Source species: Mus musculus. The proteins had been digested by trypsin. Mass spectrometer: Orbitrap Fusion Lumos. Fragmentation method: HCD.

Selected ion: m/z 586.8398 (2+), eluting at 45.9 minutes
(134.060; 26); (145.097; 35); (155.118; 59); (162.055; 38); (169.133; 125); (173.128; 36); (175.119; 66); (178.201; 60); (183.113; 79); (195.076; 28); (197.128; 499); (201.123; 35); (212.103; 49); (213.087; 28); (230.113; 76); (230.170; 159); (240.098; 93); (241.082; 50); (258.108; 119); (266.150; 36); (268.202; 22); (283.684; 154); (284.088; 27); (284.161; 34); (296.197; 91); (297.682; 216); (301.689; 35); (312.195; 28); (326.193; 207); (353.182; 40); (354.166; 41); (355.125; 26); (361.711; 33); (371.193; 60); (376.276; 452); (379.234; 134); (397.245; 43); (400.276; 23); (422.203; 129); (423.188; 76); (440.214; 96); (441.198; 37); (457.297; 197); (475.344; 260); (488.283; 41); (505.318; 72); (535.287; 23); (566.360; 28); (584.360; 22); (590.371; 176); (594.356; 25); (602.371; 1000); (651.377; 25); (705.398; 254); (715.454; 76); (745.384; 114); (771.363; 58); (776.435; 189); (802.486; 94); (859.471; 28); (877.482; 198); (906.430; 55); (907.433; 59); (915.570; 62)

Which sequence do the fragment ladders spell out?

Precursor at m/z 586.8398 and 2+, hence neutral mass 1171.665 Da.

y ladder from the C-terminus, baseline water + proton = 19.018:
y1 376.276: +357.258 = K(+229.16)
y2 505.318: +129.042 = E
y3 602.371: +97.053 = P
y4 715.454: +113.083 = L/I
y5 802.486: +87.032 = S
y6 915.570: +113.084 = L/I
What is left from the last y ion to MH+: 257.10 = a gap that could be A + W, or C(+57.02) + P, or E + Q

b series read N-terminus first; origin at a proton (1.007):
b2 258.108: +257.101 = a gap that could be A + W, or C(+57.02) + P, or E + Q
b3 371.193: +113.085 = L/I

Sequence with mass gaps: [257.101 Da]LSLPEK(tmt). Any L could be I.

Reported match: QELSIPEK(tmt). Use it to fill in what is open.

The gap of 257.101 is QE, calculated 257.101.
Peptide mass: 1171.665 Da (calculated).

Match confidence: 99%
Explained peaks: {"a(2)": 230.113, "whole tag": 230.170, "b(2)-H2O": 240.098, "b(2)-NH3": 241.082, "b(2)": 258.108, "b(3)-H2O": 353.182, "b(3)-NH3": 354.166, "b(3)": 371.193, "y(1)": 376.276, "b(4)-H2O": 440.214, "b(4)-NH3": 441.198, "y(2)": 505.318, "y(3)-H2O": 584.360, "y(3)": 602.371, "y(4)": 715.454, "y(5)": 802.486, "y(6)": 915.570}